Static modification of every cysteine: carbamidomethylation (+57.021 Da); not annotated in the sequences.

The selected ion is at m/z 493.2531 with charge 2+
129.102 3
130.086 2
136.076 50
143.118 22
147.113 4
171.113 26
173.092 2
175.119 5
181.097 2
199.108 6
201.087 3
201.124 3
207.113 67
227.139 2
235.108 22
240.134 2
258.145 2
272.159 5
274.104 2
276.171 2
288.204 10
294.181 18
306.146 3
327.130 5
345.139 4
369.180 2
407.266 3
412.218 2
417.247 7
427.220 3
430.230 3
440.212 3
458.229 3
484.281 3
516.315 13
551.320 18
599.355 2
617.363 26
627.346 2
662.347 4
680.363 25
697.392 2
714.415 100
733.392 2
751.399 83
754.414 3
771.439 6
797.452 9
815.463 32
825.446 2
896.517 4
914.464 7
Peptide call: AYAEGSIFK
Confidence: almost certain, 99%
Cleavages seen: 7 of 8 | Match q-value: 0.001 | Protein match: Poly [ADP-ribose] polymerase (LOC113495048, A0A7E5VMM1) | Position in protein: 341-349 | Taxon: Trichoplusia ni | Neutral mass: 984.492 Da
Peaks accounted for: 147.113 is y1, 294.181 is y2, 407.266 is y3, 551.320 is y5, 680.363 is y6, 751.399 is y7, 914.464 is y8, 235.108 is b2, 306.146 is b3, 129.102 is y1-18, 130.086 is y1-17, 276.171 is y2-18, 662.347 is y6-18, 733.392 is y7-18, 207.113 is a2, 173.092 is AE-28 internal, 201.087 is AE internal, 201.124 is SI internal, 240.134 is GSI-18 internal, 258.145 is GSI internal, 274.104 is EGS internal, 345.139 is AEGS internal, 136.076 is imm(Y)

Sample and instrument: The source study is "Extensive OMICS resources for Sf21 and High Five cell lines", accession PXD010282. Species listed for the study: Spodoptera frugiperda and Trichoplusia ni. Conditions of this sample: strain: High Five; material: cells; extract: tryptic peptides, high pH reversed-phase prefractionated; method: MaxQuant Andromeda peak list, HCD FTMS. Peptides were generated by digestion with trypsin. The software merged each recognised isotope cluster into one peak at charge 1.